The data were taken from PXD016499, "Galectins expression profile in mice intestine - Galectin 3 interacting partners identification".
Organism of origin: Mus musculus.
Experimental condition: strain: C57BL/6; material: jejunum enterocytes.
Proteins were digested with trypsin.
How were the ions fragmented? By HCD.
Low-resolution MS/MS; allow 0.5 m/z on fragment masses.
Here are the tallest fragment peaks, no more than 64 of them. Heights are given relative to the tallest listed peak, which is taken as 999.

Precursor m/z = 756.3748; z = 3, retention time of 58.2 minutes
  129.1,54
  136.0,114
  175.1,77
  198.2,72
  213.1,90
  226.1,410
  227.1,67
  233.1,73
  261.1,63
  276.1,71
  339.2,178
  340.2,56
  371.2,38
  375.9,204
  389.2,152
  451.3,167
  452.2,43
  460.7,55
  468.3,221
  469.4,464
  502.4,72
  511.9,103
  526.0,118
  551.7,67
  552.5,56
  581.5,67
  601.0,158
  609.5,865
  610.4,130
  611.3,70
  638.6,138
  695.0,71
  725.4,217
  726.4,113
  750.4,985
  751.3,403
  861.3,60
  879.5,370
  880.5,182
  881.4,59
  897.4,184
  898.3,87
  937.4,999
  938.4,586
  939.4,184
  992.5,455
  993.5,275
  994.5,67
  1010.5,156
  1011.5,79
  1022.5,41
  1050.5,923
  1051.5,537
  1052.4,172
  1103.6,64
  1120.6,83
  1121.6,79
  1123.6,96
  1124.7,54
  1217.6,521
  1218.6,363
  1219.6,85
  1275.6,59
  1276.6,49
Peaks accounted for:
- y1 +R, 175.1
- y3 +YL, 451.3
- y3 2+, 226.1
- y6 +PSD, 750.4
- y6 2+, 375.9
- y7 +E, 879.5
- y8 +L, 992.5
- y9 +Q, 1120.6
- y10 +P, 1217.6
- y10 2+, 609.5
- b4, 611.3
- b5 +N, 725.4
- b7 +PD, 937.4
- b7 2+, 469.4
- b8 +I, 1050.5
- b8 2+, 526.0
- b10 +PQ, 1275.6
- b10 2+, 638.6
- b11 2+ +L, 695.0
- y9-NH3, 1103.6
- immonium Y, 136.0
- y3 13C, 452.2
- b5 13C, 726.4
- y6 13C, 751.3
- y7 13C, 880.5
- b7 13C, 938.4
- y8 13C, 993.5
- b8 13C, 1051.5
- y10 13C, 1218.6
- b10 13C, 1276.6
Proposed peptides:
1. YYRQNPDIPQLEPSDYLR: confident, 99%
Modified residues: none
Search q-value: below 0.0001
Protein's organism: Mus musculus